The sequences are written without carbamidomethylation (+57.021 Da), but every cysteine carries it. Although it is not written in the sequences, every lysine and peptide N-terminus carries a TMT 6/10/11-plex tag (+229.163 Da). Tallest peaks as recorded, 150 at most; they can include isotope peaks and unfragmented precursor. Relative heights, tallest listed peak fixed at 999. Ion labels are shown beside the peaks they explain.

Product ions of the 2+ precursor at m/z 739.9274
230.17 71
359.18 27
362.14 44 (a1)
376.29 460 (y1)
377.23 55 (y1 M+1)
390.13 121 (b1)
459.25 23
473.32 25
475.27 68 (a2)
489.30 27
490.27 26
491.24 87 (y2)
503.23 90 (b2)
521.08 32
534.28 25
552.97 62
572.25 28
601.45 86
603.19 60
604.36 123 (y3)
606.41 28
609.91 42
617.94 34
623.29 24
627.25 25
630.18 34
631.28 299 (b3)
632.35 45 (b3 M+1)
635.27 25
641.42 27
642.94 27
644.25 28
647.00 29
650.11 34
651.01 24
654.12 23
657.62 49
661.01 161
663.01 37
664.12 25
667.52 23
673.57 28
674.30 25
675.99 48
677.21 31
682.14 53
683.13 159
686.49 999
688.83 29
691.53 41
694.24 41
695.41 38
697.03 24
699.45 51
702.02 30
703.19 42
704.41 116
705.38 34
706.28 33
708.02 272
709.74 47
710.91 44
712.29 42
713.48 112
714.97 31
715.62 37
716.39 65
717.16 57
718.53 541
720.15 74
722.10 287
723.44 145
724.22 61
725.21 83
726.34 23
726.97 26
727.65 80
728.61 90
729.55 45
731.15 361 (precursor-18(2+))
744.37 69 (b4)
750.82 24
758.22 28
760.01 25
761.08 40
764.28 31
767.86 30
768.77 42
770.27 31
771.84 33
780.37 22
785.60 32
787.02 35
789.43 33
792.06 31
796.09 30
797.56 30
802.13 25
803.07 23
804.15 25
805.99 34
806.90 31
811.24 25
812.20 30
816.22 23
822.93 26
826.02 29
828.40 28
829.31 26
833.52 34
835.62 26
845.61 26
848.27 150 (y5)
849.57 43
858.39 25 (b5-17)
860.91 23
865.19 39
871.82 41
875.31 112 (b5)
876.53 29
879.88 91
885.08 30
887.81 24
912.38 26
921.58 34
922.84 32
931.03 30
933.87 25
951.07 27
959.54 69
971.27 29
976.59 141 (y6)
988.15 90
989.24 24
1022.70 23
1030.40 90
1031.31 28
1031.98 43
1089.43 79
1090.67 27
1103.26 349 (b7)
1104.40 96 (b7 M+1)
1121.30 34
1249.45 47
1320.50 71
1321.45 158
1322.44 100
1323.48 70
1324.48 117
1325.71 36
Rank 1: CLQIMLDK
How sure: 98%
Modifications: only the fixed ones
Formula: C59[13C]8H117N13[15N]2O17S2
Calculated monoisotopic mass: 1477.8402 Da
Bond coverage: 7 of 7
Protein: E3 SUMO-protein ligase ZNF451 (ZNF451, Q9Y4E5)
Location: 741-748
Organism: Homo sapiens
Residues whose order the peaks leave open: none

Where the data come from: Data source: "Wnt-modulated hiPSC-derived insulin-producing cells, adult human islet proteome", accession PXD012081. Sample source (organism): Homo sapiens. Sample conditions: run type: fraction series; material: hiPSC-derived pancreatic endocrine cells and adult pancreatic islets (mixed in TMT pool); extract: basic pH reversed-phase peptide fraction. The digestion used trypsin. Instrument = Orbitrap Fusion; fragmentation = CID. MS2 resolution: low (0.5 m/z tolerance).